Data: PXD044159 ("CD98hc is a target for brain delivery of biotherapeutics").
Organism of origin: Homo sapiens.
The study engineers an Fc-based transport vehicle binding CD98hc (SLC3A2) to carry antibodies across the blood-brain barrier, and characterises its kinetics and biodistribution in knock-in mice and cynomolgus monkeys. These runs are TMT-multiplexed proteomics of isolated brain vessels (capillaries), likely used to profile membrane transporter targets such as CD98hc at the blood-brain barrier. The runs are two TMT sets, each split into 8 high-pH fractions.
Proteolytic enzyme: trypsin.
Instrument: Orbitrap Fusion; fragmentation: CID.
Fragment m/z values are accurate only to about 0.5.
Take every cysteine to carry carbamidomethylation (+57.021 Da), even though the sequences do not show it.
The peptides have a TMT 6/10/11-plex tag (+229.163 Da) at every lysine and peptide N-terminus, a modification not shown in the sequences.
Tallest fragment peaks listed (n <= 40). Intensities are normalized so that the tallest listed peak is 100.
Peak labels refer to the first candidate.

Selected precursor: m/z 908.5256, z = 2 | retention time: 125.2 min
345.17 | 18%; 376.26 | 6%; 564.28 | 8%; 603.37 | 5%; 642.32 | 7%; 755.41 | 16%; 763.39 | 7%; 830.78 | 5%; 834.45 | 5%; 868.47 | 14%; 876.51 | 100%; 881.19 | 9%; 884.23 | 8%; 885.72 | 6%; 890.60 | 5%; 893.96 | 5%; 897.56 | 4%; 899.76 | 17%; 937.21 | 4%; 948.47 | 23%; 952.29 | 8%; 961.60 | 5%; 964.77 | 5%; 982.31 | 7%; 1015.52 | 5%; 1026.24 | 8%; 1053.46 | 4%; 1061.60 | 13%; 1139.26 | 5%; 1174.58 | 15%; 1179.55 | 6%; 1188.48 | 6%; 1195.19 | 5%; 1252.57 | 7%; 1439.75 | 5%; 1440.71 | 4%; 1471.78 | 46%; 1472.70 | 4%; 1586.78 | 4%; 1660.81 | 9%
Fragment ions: 376.26 -> y1 +K, 603.37 -> y3 +LN, 763.39 -> y4 +C, 834.45 -> y5 +A, 948.47 -> y6 +N, 1061.60 -> y7 +I, 1174.58 -> y8 +L, 1471.78 -> y11 +PSL, 345.17 -> b1 +D, 642.32 -> b4 +PSL, 755.41 -> b5 +L, 868.47 -> b6 +I, 1053.46 -> b8 +NA, 1440.71 -> b11 +CLN, 899.76 -> precursor-H2O 2+, 1472.70 -> y11 M+1
ID: DPSLLINACLNK
Confidence: 0.99
Modified residues: only the fixed ones
Formula: C74[13C]8H140N18[15N]2O23S
Precursor error: +2.0 ppm
Matched intensity: 46%
Backbone bonds with an ion: 8 of 11
Protein: WD repeat-containing protein 13 (WDR13, Q9H1Z4)
Protein positions: 369-380
Protein's organism: Homo sapiens
Precursor neutral mass: 1815.037 Da